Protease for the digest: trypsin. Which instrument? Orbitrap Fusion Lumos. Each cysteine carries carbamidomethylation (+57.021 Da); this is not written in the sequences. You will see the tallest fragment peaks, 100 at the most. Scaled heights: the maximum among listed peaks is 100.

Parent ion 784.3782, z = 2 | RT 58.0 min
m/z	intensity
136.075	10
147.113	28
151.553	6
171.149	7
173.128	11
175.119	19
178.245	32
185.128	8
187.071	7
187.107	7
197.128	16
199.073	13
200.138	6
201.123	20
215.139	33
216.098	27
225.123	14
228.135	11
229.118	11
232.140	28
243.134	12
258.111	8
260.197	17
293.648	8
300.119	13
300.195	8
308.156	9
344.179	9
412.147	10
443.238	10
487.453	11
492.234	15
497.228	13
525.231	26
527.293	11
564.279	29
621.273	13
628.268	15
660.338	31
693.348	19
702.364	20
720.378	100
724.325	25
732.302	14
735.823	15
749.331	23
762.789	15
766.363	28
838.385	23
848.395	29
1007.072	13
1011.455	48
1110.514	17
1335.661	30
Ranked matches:
  ELTNVYVQEESEK (confidence 99%)
PTMs: none
Chemical formula: C67H106N16O27
Bond coverage: 9 of 12
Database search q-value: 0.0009
Fragment ions:
136.075: imm. Y
147.113: y1
215.139: a2
225.123: b2-H2O
243.134: b2
344.179: b3
492.234: y4
497.228: y8-H2O++
621.273: y5
732.302: y6-NH3
749.331: y6
848.395: y7
1011.455: y8
1110.514: y9